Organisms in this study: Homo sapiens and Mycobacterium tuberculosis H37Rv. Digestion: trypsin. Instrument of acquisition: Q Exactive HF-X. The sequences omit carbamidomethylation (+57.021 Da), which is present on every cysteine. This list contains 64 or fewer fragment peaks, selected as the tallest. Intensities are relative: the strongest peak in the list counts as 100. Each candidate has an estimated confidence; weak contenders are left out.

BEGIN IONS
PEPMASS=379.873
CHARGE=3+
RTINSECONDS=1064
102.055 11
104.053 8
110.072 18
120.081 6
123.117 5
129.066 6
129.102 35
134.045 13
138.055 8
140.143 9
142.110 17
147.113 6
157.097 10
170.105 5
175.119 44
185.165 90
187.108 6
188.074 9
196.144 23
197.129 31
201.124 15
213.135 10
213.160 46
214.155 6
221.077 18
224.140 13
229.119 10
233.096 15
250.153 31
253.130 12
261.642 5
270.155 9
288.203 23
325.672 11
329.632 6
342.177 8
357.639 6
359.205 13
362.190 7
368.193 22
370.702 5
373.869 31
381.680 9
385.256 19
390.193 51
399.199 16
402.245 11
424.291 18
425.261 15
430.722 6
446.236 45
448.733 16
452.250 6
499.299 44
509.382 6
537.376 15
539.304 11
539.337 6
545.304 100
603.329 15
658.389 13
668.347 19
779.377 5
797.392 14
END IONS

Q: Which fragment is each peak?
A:
102.055	imm(E)
110.072	imm(H)
175.119	y1
213.135	y3^2
214.155	a2
224.140	b2-H2O
261.642	y4-NH3^2
270.155	y4^2
288.203	y2
325.672	y5-H2O^2
373.869	prec-H2O^3
390.193	y6-H2O^2
399.199	y6^2
425.261	y3
448.733	y7^2
452.250	b4-H2O
539.304	y4
668.347	y5
779.377	y6-H2O
797.392	y6

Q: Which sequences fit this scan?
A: QLVEENHLR
Probability: 99%
Alternatives: -

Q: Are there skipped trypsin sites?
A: No missed sites.

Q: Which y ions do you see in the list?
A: y1, y2, y3, y4, y5, y6 and y7.

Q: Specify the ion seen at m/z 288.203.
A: Identity of m/z 288.203: y2 - the last 2 residues (LR), charge 1+.